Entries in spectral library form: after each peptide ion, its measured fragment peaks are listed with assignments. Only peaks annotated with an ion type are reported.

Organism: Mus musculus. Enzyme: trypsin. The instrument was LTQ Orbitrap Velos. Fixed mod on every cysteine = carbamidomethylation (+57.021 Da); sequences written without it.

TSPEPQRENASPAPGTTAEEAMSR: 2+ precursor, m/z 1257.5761
112.086 = 157 "immonium R-NH3"
158.092 = 162 "y1-NH3"
175.119 = 764 "y1"
199.108 = 214 "int(PE-CO)"
226.118 = 241 "int(PQ)"
227.102 = 358 "int(PE)"
245.124 = 248 "y2-NH3"
256.128 = 98 "int(ASP)"
262.150 = 210 "y2"
268.127 = 78 "b3-H2O"
330.130 = 78 "int(AEE)"
376.163 = 127 "y3-NH3"
393.190 = 90 "y3"
464.227 = 847 "y4"
557.254 = 106 "int(PGTTAE)"
593.269 = 525 "y5"
722.308 = 93 "y6"
793.346 = 153 "y7"
796.397 = 99 "b7"
894.399 = 87 "y8"
925.427 = 93 "b8"
937.939 = 96 "y18^2+"
995.450 = 87 "y9"
1039.483 = 101 "b9"
1041.981 = 178 "y20-NH3^2+"
1050.490 = 1000 "y20^2+"
1132.484 = 141 "y11-NH3"
1149.521 = 636 "y11"
1155.031 = 99 "y22-NH3^2+"
1163.531 = 160 "y22^2+"
1164.036 = 250 "y22^2+ isotope"
1169.549 = 114 "a11"
1197.543 = 260 "b11"
1220.551 = 142 "y12"
1248.571 = 480 "p-H2O^2+"
1317.607 = 746 "y13"
1337.636 = 302 "a13"
1365.633 = 325 "b13"
1404.635 = 247 "y14"
1475.677 = 184 "y15"
1589.716 = 149 "y16"
Confidence: confident, 99%